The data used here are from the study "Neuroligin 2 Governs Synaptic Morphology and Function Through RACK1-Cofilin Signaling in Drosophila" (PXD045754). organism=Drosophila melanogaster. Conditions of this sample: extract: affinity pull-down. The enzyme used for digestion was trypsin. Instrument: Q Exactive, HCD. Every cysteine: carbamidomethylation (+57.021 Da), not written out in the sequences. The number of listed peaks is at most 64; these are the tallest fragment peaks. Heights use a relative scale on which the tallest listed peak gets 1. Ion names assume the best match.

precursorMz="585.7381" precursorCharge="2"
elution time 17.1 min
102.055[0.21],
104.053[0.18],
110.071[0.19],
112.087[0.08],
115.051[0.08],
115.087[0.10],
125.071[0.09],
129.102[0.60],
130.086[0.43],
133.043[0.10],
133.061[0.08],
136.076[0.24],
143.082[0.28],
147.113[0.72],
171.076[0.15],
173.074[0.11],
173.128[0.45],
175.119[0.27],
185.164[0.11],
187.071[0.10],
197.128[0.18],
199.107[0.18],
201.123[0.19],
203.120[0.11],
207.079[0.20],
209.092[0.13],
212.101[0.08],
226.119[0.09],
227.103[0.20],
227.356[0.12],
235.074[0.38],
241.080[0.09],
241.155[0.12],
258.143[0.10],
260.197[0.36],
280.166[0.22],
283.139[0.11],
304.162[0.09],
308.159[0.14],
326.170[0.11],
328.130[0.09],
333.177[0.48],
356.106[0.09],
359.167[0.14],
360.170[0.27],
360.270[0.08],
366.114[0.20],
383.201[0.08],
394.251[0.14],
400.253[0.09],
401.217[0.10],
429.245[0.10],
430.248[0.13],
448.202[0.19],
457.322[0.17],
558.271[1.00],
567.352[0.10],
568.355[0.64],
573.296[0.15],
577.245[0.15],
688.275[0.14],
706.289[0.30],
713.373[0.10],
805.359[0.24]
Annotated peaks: 147.113: y1, 333.177: y3, 448.202: y4, 577.245: y5, 706.289: y6, 805.359: y7, 235.074: b2, 366.114: b3, 129.102: y1-H2O, 130.086: y1-NH3, 258.143: y2-H2O, 688.275: y6-H2O, 171.076: b2-CH4SO, 207.079: a2, 102.055: imm E, 104.053: imm M
Candidates: {"M[+15.9949]SMVEEDGEK": "95%"}
Mods: oxidation on M1
Intensity explained: 36%
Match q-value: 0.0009
Source protein: Glycogen phosphorylase (Glyp, Q9XTL9)
Position in protein: 429-438
Neutral mass: 1169.462 Da
Order taken from the database: M1-S2, G8-E9